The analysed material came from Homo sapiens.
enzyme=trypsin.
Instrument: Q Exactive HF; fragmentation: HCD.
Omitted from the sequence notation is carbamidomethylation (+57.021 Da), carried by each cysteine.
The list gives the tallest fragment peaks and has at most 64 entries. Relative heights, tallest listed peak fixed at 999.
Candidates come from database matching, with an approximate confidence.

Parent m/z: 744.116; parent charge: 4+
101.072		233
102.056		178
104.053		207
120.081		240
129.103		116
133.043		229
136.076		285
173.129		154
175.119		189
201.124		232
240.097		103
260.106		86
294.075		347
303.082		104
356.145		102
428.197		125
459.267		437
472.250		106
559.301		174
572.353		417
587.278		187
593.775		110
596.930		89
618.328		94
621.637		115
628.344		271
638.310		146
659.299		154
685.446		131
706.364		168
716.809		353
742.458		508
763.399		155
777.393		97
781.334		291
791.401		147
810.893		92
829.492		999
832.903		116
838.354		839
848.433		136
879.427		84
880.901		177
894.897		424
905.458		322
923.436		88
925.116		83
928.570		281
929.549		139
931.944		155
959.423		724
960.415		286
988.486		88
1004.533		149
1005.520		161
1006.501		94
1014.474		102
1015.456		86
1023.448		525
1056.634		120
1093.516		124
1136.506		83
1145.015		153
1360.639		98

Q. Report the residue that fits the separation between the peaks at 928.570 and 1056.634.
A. The observed gap, 128.064, agrees with the residue mass of glutamine (Q), 128.059.

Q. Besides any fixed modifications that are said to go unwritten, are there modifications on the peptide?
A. Yes, report deamidation on N4.

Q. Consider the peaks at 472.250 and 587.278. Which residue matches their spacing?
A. Gap of 115.028 observed, consistent with residue mass 115.027 for aspartate (D).

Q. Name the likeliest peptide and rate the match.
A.
  RVTN[Deamidated]DARENEMDENLEQVSGIIGNLR 95%

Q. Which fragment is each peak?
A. 175.119 = y1+; 459.267 = y4+; 572.353 = y5+; 685.446 = y6+; 742.458 = y7+; 829.492 = y8+; 928.570 = y9+; 1056.634 = y10+; 472.250 = b4+; 587.278 = b5+; 593.775 = b10++; 659.299 = b11++; 716.809 = b12++; 781.334 = b13++; 838.354 = b14++; 894.897 = b15++; 596.930 = b15+++; 959.423 = b16++; 1023.448 = b17++; 1145.015 = b20++; 1136.506 = b20-NH3++; 173.129 = int. VT-CO; 201.124 = int. VT; 101.072 = imm. Q; 102.056 = imm. E; 104.053 = imm. M

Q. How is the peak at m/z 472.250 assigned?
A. m/z 472.250 is due to b4+, that is, the first 4 residues (RVTN), charge 1+.

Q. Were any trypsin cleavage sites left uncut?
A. Uncut after R1 and R7; total 2.

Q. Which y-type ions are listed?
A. y1, y4, y5, y6, y7, y8, y9 and y10.

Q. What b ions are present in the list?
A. b4, b5, b10, b11, b12, b13, b14, b15, b16, b17 and b20.